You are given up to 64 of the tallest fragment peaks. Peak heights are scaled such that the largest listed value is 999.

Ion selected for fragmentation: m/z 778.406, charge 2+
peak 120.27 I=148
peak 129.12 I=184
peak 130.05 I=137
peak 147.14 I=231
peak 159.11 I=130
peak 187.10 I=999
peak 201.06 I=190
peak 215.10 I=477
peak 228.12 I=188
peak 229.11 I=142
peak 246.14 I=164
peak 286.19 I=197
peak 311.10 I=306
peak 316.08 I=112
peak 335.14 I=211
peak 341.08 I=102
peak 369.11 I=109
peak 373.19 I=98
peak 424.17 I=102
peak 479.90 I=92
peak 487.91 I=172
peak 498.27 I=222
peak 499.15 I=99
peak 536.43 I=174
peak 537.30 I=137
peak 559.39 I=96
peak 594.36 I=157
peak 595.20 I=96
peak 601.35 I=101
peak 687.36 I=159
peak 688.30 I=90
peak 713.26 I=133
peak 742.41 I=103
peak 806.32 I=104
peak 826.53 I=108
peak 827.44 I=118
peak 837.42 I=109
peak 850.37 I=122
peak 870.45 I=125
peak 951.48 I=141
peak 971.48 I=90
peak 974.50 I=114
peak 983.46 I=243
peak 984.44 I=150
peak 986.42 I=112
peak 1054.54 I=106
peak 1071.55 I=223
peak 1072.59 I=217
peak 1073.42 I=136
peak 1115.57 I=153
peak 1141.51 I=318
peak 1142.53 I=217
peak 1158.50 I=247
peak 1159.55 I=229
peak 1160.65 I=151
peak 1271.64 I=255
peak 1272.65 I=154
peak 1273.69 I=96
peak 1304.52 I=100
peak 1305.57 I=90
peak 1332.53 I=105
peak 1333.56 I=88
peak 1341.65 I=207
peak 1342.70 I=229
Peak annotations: {"187.10": "a_2", "215.10": "b_2", "1141.51": "y_10", "983.46": "y_8", "147.14": "y_1", "498.27": "y_4", "1142.53": "y_10 isotope", "335.14": "y_3", "1341.65": "y_12", "286.19": "b_3", "129.12": "y_1-H2O", "984.44": "y_8 isotope", "870.45": "y_7", "1054.54": "y_9", "742.41": "y_6", "499.15": "y_4 isotope"}
Match: TLAESALQMLYTSK
Probability: 98%
Other contenders: none close
Mods: none
Molecular formula: C68H114N16O23S
Calculated monoisotopic mass: 1554.7963 Da
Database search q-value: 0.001
Measured neutral mass: 1554.797 Da
Residues the ladder does not order: T1-L2, M9-L10, T12-S13

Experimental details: Organism(s): Xenopus laevis. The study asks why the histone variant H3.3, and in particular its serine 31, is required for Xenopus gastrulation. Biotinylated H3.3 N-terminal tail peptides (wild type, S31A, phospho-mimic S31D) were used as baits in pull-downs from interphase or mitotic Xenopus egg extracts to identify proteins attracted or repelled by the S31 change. The sample: material: egg extract; extract: biotinylated H3.3 N-terminal tail peptide pull-down, streptavidin beads. Proteolysis: trypsin. The mass spectrometer used was Orbitrap Fusion, with HCD as the fragmentation method. Expect fragment mass errors of up to 0.5 m/z.